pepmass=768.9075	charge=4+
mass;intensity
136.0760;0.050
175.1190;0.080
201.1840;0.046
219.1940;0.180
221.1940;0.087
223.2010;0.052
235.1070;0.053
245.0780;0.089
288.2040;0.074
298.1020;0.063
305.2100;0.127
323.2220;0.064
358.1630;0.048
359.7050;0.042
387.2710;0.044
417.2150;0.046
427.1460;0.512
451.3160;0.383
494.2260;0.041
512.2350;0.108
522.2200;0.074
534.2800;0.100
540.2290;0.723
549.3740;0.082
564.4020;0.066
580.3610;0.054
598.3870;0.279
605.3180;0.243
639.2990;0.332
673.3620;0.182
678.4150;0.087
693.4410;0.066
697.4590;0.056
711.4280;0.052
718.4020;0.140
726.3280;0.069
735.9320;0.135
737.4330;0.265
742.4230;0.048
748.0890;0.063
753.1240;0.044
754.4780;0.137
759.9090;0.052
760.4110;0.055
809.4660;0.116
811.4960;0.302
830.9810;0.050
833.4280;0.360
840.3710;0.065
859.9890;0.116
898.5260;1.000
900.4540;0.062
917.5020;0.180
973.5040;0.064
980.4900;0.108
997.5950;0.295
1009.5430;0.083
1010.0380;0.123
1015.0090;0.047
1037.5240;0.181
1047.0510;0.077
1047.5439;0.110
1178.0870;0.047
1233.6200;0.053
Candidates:
1. (itraq8)-NDAIDFGW(ox)DTFDEETK(itraq8)LK(itraq8), good
Matched intensity: 32%; Backbone bonds with an ion: 14 of 17; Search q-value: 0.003; Protein's organism: Phaeodactylum tricornutum; Precursor neutral mass: 3071.601 Da; Order not shown by the fragments: N1-D2, T15-K16
Interpreted peaks: [(451.3160, "y1+"), (564.4020, "y2+"), (549.3740, "y4++"), (678.4150, "y6++"), (735.9320, "y7++"), (809.4660, "y8++"), (859.9890, "y9++"), (917.5020, "y10++"), (1047.0510, "y12++"), (1178.0870, "y14++"), (534.2800, "b2+"), (605.3180, "b3+"), (718.4020, "b4+"), (833.4280, "b5+"), (980.4900, "b6+"), (1037.5240, "b7+"), (1009.5430, "y11-H2O++"), (305.2100, "intact tag"), (1010.0380, "y11-H2O++ 13C"), (1047.5439, "y12++ 13C")]

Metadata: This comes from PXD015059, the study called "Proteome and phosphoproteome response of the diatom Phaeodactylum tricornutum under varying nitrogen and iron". Organism of origin: Phaeodactylum tricornutum. Peptides were produced with trypsin as the protease. Spectra from LTQ Orbitrap Velos.